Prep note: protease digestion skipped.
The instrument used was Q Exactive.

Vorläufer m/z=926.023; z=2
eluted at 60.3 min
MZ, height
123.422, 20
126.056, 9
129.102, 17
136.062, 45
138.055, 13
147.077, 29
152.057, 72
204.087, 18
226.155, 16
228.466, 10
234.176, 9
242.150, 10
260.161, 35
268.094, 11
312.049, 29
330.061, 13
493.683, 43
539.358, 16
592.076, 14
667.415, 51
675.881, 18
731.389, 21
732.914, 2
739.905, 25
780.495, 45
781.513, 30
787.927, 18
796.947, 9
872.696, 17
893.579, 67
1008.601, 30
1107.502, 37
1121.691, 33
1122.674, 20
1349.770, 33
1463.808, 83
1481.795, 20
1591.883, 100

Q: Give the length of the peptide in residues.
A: Its length is 16 residues.

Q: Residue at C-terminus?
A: Glutamine [Q].

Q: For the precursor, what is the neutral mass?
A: First m/z − 1.00728, then × 2: 1850.031 Da.

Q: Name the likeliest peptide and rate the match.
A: LPKSIQILDLNNNQIQ, probability 0.99

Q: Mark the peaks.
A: y1 (147.077); y2 (260.161); b5 (539.358); b6 (667.415); b7 (780.495); b8 (893.579); b9 (1008.601); b10 (1121.691); b12 (1349.770); b13 (1463.808); b14 (1591.883); y2-H2O (242.150); b14-NH3^2 (787.927); internal PK (226.155)

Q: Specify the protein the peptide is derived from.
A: Toll-like receptor 10 (TLR10, Q9BXR5), residues 441 to 456.